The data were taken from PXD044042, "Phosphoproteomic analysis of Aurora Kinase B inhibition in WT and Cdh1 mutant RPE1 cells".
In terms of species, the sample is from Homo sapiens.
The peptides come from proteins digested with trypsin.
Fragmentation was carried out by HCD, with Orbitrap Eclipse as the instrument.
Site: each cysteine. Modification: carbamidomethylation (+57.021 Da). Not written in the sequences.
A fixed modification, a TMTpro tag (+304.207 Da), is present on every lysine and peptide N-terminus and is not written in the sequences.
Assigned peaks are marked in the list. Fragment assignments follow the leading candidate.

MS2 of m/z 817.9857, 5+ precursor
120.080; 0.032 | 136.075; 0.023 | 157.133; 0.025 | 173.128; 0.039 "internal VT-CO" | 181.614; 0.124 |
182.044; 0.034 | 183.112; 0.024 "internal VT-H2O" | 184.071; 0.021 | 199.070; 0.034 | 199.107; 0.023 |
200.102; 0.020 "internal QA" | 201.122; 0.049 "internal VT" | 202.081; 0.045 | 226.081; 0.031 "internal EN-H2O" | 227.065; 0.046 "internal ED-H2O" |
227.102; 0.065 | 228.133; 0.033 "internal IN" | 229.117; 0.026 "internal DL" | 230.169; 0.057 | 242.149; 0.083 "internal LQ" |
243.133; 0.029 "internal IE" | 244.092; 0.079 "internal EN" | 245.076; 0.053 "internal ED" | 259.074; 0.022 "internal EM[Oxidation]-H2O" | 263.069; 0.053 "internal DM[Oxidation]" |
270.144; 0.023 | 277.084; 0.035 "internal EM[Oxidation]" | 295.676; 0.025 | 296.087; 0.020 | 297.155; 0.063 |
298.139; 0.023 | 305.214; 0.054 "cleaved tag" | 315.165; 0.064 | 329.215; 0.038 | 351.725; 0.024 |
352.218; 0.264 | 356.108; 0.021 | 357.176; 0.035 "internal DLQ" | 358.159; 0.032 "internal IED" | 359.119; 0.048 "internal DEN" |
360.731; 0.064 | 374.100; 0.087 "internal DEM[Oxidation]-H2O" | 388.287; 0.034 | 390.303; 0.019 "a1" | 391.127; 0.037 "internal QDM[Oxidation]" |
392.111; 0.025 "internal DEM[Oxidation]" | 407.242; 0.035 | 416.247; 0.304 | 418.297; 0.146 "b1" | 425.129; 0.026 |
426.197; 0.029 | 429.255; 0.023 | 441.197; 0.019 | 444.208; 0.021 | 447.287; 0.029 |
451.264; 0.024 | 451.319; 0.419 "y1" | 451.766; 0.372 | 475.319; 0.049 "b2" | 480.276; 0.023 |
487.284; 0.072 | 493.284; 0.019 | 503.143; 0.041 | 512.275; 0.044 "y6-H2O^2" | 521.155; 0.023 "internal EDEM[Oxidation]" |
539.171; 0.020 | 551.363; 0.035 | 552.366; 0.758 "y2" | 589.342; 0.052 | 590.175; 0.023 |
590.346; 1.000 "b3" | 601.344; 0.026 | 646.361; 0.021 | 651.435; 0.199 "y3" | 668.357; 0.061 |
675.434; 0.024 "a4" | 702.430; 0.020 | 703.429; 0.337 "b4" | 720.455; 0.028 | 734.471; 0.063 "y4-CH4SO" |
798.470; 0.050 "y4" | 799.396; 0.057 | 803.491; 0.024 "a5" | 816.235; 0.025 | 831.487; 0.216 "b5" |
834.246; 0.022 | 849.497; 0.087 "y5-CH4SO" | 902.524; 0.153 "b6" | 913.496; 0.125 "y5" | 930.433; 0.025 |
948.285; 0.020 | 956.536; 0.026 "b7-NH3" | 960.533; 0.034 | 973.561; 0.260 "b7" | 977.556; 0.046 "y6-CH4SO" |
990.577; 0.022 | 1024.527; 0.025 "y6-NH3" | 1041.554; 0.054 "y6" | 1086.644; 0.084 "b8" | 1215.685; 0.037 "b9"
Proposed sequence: IGDLQAAIEDEM[Oxidation]ESDENEDLINS[Phospho]LQDM[Oxidation]VTK (0.60) or IGDLQAAIEDEM[Oxidation]ES[Phospho]DENEDLINSLQDM[Oxidation]VTK (0.35)
Species: Homo sapiens